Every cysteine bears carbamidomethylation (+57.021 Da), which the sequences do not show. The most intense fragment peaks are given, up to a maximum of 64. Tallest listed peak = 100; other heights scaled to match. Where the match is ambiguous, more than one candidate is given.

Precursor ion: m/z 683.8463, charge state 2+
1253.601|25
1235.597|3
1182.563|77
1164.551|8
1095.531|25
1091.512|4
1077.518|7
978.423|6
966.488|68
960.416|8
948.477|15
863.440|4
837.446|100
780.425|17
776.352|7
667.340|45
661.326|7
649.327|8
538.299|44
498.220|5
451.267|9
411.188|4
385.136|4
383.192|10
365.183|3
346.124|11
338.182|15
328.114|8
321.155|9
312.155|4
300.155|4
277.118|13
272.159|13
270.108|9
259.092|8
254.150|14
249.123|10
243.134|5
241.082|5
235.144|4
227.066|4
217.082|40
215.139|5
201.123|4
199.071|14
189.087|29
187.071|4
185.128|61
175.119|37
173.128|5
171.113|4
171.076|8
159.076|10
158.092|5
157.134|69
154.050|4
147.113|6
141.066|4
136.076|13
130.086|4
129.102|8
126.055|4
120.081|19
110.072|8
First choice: LASEEGLESLYR [almost certain, 99%]
Precursor error: +0.3 ppm; Matched intensity: 85%; Bond coverage: 11 of 11; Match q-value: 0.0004; Order not shown by the fragments: none
Annotated peaks: [(175.12, "y1+"), (338.18, "y2+"), (451.27, "y3+"), (538.30, "y4+"), (667.34, "y5+"), (780.43, "y6+"), (837.45, "y7+"), (966.49, "y8+"), (1095.53, "y9+"), (1182.56, "y10+"), (1253.60, "y11+"), (185.13, "b2+"), (272.16, "b3+"), (158.09, "y1-NH3+"), (321.16, "y2-NH3+"), (649.33, "y5-H2O+"), (948.48, "y8-H2O+"), (1077.52, "y9-H2O+"), (1164.55, "y10-H2O+"), (1235.60, "y11-H2O+"), (254.15, "b3-H2O+"), (383.19, "b4-H2O+"), (157.13, "a2+"), (141.07, "internal AS-H2O"), (159.08, "internal AS"), (171.11, "internal GL"), (173.13, "internal SL-CO"), (187.07, "internal EG"), (189.09, "internal SE-CO"), (199.07, "internal SE-H2O"), (201.12, "internal SL"), (215.14, "internal LE-CO"), (217.08, "internal SE"), (241.08, "internal EE-H2O"), (243.13, "internal LE"), (259.09, "internal EE"), (300.16, "internal EGL"), (328.11, "internal SEE-H2O"), (346.12, "internal SEE"), (136.08, "immonium Y")]

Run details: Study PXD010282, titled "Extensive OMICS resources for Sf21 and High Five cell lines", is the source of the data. The study's record names Spodoptera frugiperda and Trichoplusia ni. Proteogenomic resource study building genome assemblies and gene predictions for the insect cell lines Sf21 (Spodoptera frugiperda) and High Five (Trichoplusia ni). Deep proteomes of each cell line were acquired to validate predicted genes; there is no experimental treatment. Conditions of this sample: strain: Sf21; material: cells; extract: tryptic peptides, high pH reversed-phase prefractionated; method: MaxQuant Andromeda peak list, HCD FTMS. The sample was digested using trypsin. Processing: isotope clusters collapsed and converted to charge 1; other peaks left as measured.